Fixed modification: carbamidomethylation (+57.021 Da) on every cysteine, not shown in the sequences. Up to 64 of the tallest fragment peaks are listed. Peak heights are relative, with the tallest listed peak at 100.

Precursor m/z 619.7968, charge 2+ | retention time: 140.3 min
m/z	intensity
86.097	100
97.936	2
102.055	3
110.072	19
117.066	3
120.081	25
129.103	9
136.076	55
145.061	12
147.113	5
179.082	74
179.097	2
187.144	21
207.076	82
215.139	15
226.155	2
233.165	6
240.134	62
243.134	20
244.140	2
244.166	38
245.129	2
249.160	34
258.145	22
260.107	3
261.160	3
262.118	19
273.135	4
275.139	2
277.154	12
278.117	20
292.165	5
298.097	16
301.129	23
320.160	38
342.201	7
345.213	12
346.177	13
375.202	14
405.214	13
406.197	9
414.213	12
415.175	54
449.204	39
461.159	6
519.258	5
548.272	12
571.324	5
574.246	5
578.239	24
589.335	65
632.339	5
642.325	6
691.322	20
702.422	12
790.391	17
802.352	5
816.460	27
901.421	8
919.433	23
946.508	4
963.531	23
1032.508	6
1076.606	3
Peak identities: Imm-L/I (86.097), Imm-E (102.055), Imm-H (110.072), Imm-Y (136.076), a1+ (179.082), b1+ (207.076), int. IE-CO (215.139), int. IE (243.134), int. LY-CO (249.160), y2-H2O+ (260.107), int. YH-CO (273.135), int. LY (277.154), y2+ (278.117), a2+ (292.165), int. HC (298.097), int. YH (301.129), b2+ (320.160), int. IEV (342.201), int. LYH (414.213), y3+ (415.175), b3+ (449.204), int. YHC (461.159), b4+ (548.272), int. LYHC (574.246), y4+ (578.239), y5+ (691.322), y6+ (790.391), y7-H2O+ (901.421), y7+ (919.433)
ID: (carb)-YIEVLYHCV
Reliability: 0.90
Modified residues: carbamylation on the N-terminus
Chemical formula: C57H83N13O16S
Precursor error: -0.9 ppm
Intensity explained: 62%
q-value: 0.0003
Observed mass: 1237.579 Da

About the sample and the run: The origin of the sample is Nematostella vectensis. The protease used was trypsin. Instrument: Q Exactive, HCD.